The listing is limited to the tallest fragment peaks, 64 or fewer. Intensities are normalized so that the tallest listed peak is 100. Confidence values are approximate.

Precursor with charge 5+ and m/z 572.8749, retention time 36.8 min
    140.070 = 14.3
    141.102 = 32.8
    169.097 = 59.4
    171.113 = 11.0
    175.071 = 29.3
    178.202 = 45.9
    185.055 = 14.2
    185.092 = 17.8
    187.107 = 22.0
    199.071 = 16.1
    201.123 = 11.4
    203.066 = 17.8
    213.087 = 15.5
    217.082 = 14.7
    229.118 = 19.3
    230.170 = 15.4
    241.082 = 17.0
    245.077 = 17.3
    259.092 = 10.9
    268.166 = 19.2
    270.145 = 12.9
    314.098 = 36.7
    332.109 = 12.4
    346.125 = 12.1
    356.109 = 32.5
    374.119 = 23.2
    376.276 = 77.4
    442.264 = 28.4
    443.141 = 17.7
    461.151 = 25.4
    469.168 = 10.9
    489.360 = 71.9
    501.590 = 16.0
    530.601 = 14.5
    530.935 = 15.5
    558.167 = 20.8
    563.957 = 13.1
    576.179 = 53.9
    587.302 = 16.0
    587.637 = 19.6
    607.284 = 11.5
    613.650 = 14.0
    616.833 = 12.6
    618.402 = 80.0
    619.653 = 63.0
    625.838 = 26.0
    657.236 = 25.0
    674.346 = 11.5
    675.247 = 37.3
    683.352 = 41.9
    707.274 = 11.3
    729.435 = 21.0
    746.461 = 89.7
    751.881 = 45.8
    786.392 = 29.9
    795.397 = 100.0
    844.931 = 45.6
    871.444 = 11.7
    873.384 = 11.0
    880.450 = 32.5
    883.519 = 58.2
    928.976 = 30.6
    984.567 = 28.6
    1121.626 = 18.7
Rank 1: DSEEDVVETPAVSHDEHTHQEIK(+229.16)
ID confidence: very strong
Molecular formula: C117[13C]4H187N32[15N]O47
Calculated monoisotopic mass: 2859.3362 Da
Error: +0.7 ppm
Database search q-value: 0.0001
Protein match: Lipoamide acyltransferase component of branched-chain alpha-keto acid dehydrogenase complex, mitochondrial (Dbt, P53395)
Position in protein: 145-167
Protein's organism: Mus musculus
Order taken from the database: D1-S2, V7-T9
Fragment assignments:
376.276  y1
489.360  y2
618.402  y3
746.461  y4
883.519  y5
442.264  y5^2
984.567  y6
1121.626  y7
625.838  y8^2
683.352  y9^2
751.881  y10^2
501.590  y10^3
795.397  y11^2
530.601  y11^3
844.931  y12^2
880.450  y13^2
587.302  y13^3
928.976  y14^2
619.653  y14^3
203.066  b2
332.109  b3
461.151  b4
576.179  b5
675.247  b6
729.435  y4-NH3
616.833  y8-H2O^2
674.346  y9-H2O^2
786.392  y11-H2O^2
871.444  y13-H2O^2
185.055  b2-H2O
314.098  b3-H2O
443.141  b4-H2O
558.167  b5-H2O
657.236  b6-H2O
175.071  a2
141.102  internal PA-CO
169.097  internal PA
171.113  internal AV
187.107  internal VS
199.071  internal SE-H2O
201.123  internal VE-CO
217.082  internal SE
229.118  internal VE
241.082  internal EE-H2O
245.077  internal ED
259.092  internal EE
268.166  internal PAV
270.145  internal TPA
346.125  internal SEE
356.109  internal EED-H2O
374.119  internal EED
469.168  internal SHDE
607.284  internal PAVSHD
230.170  intact tag
530.935  y11^3+i
587.637  y13^3+i

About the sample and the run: Sample: Mus musculus. Recorded for this sample: run type: fraction series; material: liver; genotype: Hlcs floxed; time: 24 h fasted; tmt mix: eGFP-injected control and iCre-injected Hlcs liver knockout; fraction: 19. The protein sample was treated with trypsin for digestion. Instrument used: Orbitrap Fusion Lumos. Fragmentation used: HCD.